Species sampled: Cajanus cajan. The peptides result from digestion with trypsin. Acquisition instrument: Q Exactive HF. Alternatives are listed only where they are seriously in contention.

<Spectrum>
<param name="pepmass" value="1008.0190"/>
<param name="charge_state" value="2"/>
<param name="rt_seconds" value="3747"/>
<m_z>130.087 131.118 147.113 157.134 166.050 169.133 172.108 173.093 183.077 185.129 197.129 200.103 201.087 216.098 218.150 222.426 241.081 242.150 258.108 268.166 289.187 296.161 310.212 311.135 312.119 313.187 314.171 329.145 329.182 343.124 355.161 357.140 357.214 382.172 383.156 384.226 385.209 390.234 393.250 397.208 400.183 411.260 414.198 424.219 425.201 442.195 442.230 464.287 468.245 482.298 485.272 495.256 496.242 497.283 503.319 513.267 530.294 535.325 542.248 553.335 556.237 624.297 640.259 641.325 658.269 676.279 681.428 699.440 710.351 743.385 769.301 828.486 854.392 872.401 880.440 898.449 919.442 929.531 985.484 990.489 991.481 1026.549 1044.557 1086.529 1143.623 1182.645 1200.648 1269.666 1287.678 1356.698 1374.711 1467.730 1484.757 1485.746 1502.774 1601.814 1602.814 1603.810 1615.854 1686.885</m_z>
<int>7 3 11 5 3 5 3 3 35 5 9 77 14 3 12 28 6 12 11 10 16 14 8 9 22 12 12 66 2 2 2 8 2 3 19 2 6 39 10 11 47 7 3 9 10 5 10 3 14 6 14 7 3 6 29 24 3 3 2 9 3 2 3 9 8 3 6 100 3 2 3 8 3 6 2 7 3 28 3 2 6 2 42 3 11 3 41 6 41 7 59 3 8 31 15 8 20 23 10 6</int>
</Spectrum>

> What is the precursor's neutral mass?
2014.023 Da [(m/z − 1.00728) × 2].

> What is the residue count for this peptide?
20 amino acid residues.

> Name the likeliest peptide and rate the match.
AQEALQSSGVDTEPVLTAAK
Assignment confidence: high

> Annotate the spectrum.
mz,ion
147.113,y1 +K
218.150,y2 +A
289.187,y3 +A
390.234,y4 +T
503.319,y5 +L
699.440,y7 +PV
828.486,y8 +E
929.531,y9 +T
1044.557,y10 +D
1143.623,y11 +V
1200.648,y12 +G
1287.678,y13 +S
1374.711,y14 +S
1502.774,y15 +Q
1615.854,y16 +L
1686.885,y17 +A
200.103,b2 +AQ
329.145,b3 +E
400.183,b4 +A
513.267,b5 +L
641.325,b6 +Q
130.087,y1-NH3
681.428,y7-H2O
1026.549,y10-H2O
1182.645,y12-H2O
1269.666,y13-H2O
1356.698,y14-H2O
1484.757,y15-H2O
1485.746,y15-NH3
183.077,b2-NH3
311.135,b3-H2O
312.119,b3-NH3
382.172,b4-H2O
383.156,b4-NH3
495.256,b5-H2O
496.242,b5-NH3
624.297,b6-NH3
710.351,b7-H2O
854.392,b9-H2O
172.108,a2
485.272,a5
157.134,internal-AL-CO
169.133,internal-PV-CO
173.093,internal-TA
185.129,internal-AL
197.129,internal-PV
201.087,internal-EA
216.098,internal-QS
242.150,internal-LQ
258.108,internal-QE
296.161,internal-EAL-H2O
310.212,internal-PVL
313.187,internal-ALQ
314.171,internal-EAL
329.182,internal-LQS
357.214,internal-LTAA
411.260,internal-PVLT
442.230,internal-QEAL
482.298,internal-PVLTA
553.335,internal-PVLTAA

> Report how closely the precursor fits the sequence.
From the calculated m/z, 1008.0182, an error of +0.8 ppm follows.

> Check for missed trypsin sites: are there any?
No site was missed.